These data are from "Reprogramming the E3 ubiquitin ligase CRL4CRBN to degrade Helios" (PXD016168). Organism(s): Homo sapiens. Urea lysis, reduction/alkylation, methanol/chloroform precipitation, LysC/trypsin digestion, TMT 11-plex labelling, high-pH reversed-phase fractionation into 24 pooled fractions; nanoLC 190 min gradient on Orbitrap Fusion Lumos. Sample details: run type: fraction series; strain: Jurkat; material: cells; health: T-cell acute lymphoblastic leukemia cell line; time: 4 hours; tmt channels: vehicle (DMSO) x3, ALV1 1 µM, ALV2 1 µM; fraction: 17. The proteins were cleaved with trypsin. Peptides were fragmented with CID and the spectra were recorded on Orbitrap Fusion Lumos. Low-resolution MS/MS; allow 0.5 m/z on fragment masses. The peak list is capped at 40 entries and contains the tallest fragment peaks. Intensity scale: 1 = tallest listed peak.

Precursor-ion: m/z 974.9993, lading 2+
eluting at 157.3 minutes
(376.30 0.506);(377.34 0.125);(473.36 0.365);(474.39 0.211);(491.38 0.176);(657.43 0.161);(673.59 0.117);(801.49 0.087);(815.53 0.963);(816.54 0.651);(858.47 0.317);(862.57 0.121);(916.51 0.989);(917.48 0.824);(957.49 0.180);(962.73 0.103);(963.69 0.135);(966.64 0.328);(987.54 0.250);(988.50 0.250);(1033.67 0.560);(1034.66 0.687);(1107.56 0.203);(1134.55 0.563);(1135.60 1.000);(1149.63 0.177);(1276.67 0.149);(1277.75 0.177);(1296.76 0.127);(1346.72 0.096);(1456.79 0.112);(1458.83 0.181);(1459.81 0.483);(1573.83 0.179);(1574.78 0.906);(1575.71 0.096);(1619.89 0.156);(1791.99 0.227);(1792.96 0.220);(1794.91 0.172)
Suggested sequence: [TMT6plex]-TYC[Carbamidomethyl]FDAFPNIDK[TMT6plex]
Confidence: high
Chemical formula: C84[13C]8H135N17[15N]2O25S
Calculated monoisotopic mass: 1947.9806 Da
Precursor error: +1.8 ppm
Bond coverage: 6 of 11
Source protein: Alpha/beta hydrolase domain-containing protein 17B (ABHD17B, Q5VST6)
Residues: 208-219
Organism: Homo sapiens
Precursor neutral mass: 1947.984 Da
Marked peaks: 376.30 -> y1+; 491.38 -> y2+; 815.53 -> y5+; 962.73 -> y6+; 1033.67 -> y7+; 801.49 -> b4+; 916.51 -> b5+; 987.54 -> b6+; 1134.55 -> b7+; 1458.83 -> b10+; 1573.83 -> b11+; 1277.75 -> y9-H2O+; 377.34 -> y1+ M+1; 816.54 -> y5+ M+1